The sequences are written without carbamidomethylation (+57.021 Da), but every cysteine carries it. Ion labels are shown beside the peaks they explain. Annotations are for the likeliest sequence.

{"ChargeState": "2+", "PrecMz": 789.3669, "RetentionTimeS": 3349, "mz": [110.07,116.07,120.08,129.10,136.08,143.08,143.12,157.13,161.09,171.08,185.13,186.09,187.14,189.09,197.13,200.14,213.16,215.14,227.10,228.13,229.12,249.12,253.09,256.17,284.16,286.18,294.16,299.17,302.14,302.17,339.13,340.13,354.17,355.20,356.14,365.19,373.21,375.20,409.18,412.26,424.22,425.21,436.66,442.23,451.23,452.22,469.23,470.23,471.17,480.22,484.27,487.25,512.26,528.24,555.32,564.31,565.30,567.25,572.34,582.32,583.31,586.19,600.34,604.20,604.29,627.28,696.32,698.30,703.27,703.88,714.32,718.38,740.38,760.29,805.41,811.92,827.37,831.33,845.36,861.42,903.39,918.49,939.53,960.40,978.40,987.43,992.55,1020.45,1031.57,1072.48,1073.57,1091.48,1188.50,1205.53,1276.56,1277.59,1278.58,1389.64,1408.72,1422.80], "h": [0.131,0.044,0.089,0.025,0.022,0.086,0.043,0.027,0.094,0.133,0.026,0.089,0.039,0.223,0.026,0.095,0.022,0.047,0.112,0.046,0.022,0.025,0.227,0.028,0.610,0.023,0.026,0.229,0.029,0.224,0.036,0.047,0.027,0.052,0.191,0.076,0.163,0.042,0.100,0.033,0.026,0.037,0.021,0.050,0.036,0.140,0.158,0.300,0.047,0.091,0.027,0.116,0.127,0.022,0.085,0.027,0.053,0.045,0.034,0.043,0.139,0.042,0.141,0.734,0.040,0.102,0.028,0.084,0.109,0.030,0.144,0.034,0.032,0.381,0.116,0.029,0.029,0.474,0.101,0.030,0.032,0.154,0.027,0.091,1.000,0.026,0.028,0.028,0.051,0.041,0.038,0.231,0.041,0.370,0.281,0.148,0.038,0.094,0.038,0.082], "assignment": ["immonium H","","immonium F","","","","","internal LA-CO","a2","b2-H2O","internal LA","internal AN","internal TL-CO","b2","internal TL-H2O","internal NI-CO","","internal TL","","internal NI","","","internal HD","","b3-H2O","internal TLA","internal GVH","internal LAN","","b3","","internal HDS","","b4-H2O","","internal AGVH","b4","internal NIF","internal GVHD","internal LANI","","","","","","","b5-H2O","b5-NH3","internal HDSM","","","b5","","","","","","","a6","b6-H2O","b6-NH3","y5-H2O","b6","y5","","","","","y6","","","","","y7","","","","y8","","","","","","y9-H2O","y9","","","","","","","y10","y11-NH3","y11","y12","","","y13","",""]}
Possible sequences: {"STLANIFAGVHDSMD": "secure, 99%"}
Modified residues: none | Molecular formula: C67H104N18O24S | Monoisotopic mass: 1576.7192 Da | Source protein: GTP-binding protein GEM (GEM, P55040) | Position in protein: 89-103 | Precursor neutral mass: 1576.719 Da | Stretches of unproven order: S1-T2, H11-D15

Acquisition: The sample derives from Homo sapiens. Fragmented by HCD.